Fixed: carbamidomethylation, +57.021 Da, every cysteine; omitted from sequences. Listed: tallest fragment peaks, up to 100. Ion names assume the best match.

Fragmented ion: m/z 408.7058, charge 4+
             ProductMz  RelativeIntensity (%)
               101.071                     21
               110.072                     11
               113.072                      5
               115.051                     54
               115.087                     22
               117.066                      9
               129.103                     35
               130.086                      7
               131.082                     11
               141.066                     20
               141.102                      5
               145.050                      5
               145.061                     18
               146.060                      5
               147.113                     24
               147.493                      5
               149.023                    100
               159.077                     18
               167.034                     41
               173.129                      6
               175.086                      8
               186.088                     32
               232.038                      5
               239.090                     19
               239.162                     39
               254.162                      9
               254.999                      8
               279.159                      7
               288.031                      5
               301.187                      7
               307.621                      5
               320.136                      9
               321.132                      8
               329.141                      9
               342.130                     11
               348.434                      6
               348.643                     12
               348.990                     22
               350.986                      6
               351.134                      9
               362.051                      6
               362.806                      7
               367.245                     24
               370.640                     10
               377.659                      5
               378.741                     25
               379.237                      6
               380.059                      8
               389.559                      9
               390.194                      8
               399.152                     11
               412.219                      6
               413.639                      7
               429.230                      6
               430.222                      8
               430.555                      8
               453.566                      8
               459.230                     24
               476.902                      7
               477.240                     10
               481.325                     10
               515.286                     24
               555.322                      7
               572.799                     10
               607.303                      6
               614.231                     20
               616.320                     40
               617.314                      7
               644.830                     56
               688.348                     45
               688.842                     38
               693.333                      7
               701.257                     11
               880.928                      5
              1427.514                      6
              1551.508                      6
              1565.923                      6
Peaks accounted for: 147.11: y1, 301.19: y3, 378.74: y7²⁺, 515.29: y10²⁺, 572.80: y11²⁺, 616.32: y12²⁺, 644.83: y13²⁺, 430.22: y13³⁺, 688.35: y14²⁺, 459.23: y14³⁺, 115.05: b2, 186.09: b3, 129.10: y1-H2O, 130.09: y1-NH3, 412.22: y4-NH3, 101.07: imm Q, 430.56: y13³⁺ M+1
Interpretation: GGAASGSDSADKKAQGPK (confidence 99%)
Chemical formula: C65H110N22O27; Explained intensity: 37%; Backbone bonds with an ion: 10 of 17; Protein: Peptidyl-prolyl cis-trans isomerase NIMA-interacting 4 (PIN4, Q9Y237); Location: 15-32; Taxon: Homo sapiens; Order not fixed by the main ion series: S9-D11, K12-Q15, G16-P17

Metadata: The sample was obtained from Homo sapiens. Conditions of this sample: extract: K-GG peptide immunoprecipitation. The protease used was trypsin. Peptide fragmentation: HCD.